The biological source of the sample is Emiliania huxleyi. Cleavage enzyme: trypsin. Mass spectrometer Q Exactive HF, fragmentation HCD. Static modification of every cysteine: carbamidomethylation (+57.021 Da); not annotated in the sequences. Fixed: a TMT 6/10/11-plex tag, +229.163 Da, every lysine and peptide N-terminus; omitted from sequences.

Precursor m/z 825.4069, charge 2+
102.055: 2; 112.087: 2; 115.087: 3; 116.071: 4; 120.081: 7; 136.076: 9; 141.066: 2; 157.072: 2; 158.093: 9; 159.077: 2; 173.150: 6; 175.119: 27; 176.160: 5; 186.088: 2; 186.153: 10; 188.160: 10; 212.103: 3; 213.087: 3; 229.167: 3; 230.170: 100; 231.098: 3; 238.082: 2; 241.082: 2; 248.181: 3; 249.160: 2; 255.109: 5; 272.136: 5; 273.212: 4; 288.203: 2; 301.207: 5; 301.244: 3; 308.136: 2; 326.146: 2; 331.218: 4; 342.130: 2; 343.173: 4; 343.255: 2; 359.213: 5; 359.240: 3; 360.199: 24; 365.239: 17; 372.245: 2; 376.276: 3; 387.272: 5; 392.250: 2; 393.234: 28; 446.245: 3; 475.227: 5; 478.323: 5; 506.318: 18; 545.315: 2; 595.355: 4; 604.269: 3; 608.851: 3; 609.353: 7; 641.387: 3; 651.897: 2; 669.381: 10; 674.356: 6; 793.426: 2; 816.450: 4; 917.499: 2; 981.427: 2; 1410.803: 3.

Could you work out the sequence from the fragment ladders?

Precursor record: m/z 825.4069 | charge 2+ | neutral mass 1648.799 Da.

The y ions, taken from the C-terminus, build up from water plus a proton (19.018):
y1 175.119: +156.101 = R
y3 360.199: +185.080 = a mass that would fit A + N, or G + Q
y4 475.227: +115.028 = D
y5 604.269: +129.042 = E
y 981.427: +377.158 = an unresolved gap
Mass difference, last y ion to MH+: 668.38 = an unresolved gap

b ions in order from the N-terminus, measured from a proton (1.007):
b1 393.234: +392.227 = Y with the terminal +229.16
b2 506.318: +113.084 = L/I
b3 669.381: +163.063 = Y
b4 816.450: +147.069 = F
b5 917.499: +101.049 = T

Given the precursor mass, the b ion at 917.499 and the y ion at 604.269 break bonds that are 129.05 apart: E

Combined: YLYFTEED<gap 185.080>R. These steps give only the mass of each gap. L stands for leucine or isoleucine, which have the same mass.

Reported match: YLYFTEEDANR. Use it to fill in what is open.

185.080: AN, 185.080 by calculation
Peptide mass: 1648.794 Da (calculated).

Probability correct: 0.99
Fragment assignments:
| m/z | ion |
|---|---|
| 102.055 | imm. E |
| 112.087 | imm. R-NH3 |
| 120.081 | imm. F |
| 136.076 | imm. Y |
| 158.093 | y1-NH3 |
| 175.119 | y1 |
| 186.088 | internal-AN |
| 213.087 | internal-TE-H2O |
| 230.170 | intact tag |
| 231.098 | internal-TE |
| 272.136 | y2-NH3 |
| 343.173 | y3-NH3 |
| 360.199 | y3 |
| 365.239 | a1 |
| 393.234 | b1 |
| 475.227 | y4 |
| 478.323 | a2 |
| 506.318 | b2 |
| 604.269 | y5 |
| 641.387 | a3 |
| 669.381 | b3 |
| 816.450 | b4 |
| 917.499 | b5 |
| 981.427 | y8 |